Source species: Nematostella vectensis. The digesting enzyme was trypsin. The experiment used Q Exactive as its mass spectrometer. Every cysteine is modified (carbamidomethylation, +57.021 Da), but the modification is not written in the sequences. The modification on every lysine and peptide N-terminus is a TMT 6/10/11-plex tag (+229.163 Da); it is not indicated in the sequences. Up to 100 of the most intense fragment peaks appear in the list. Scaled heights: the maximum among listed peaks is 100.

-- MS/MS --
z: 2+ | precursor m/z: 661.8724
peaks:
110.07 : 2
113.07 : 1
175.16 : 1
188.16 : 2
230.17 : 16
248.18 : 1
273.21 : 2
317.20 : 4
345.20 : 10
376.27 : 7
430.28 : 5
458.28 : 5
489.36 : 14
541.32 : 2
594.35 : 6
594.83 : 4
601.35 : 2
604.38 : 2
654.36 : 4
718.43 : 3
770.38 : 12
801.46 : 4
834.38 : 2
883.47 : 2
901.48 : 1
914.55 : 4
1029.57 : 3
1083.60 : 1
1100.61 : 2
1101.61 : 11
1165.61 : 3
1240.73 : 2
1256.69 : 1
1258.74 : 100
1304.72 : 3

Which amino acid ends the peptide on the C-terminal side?
That is lysine (K).

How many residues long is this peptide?
It contains 7 residues.

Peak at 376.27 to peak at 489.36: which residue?
The gap comes to 113.09. The residue that fits is leucine or isoleucine (L/I), residue mass 113.08.

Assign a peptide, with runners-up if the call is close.
1. DLM[Oxidation]NDLK: 99%

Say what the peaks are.
230.17 → tag ion
317.20 → a1
345.20 → b1
376.27 → y1
430.28 → a2
458.28 → b2
489.36 → y2
541.32 → b3-CH4SO
604.38 → y3
718.43 → y4
770.38 → b5-CH4SO
801.46 → y5-CH4SO
834.38 → b5
883.47 → b6-CH4SO
914.55 → y6-CH4SO

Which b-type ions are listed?
b1, b2 and b5.